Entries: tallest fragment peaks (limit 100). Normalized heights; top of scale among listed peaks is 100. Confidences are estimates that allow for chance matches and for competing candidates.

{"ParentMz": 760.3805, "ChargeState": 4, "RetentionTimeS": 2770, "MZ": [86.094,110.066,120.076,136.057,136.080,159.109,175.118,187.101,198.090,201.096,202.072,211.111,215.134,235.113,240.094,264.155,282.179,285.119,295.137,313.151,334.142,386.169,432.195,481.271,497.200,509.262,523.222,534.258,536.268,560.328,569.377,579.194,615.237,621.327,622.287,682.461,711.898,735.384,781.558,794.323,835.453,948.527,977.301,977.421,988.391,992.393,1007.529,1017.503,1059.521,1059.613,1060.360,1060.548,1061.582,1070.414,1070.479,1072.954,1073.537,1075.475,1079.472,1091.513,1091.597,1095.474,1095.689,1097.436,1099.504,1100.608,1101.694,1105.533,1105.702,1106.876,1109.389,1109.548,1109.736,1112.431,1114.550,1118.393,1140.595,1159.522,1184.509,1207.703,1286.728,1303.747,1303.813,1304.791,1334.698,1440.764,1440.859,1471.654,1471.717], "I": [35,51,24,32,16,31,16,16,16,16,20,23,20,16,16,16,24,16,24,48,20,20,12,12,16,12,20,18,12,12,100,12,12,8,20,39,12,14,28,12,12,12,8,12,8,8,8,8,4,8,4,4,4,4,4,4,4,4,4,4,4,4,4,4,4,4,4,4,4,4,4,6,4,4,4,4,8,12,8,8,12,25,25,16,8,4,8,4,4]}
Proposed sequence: SVM[Oxidation]PTNLYGENDNFHPSNSHVIPALLR
Conf.: 90%
Modified residues: oxidation on M3 | Backbone bonds with an ion: 10 of 26 | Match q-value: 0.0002 | Residues whose order the peaks leave open: S1-V2, P4-L7, Y8-F14, P16-S17, N18-H20, P23-L26
Identified fragments:
86.09: Imm-L/I
159.11: a2
175.12: y1
187.10: b2
282.18: internal-IPA
295.14: internal-PTN-H2O
313.15: internal-PTN
334.14: b3
386.17: internal-PSNS
523.22: internal-PSNSH
560.33: y10++
569.38: y5
622.29: internal-PSNSHV
682.46: y6
711.90: y13-H2O++
781.56: y7
1091.51: b10-NH3
1101.69: y10-H2O
1140.60: y20++
1286.73: y12-NH3
1303.75: y12
1440.76: y13

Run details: Phosphopeptide enrichment by HAMMOC (hydroxy acid-modified metal oxide chromatography) followed by LC-MS/MS; some runs analyse a precipitate fraction. Cleavage enzyme: trypsin.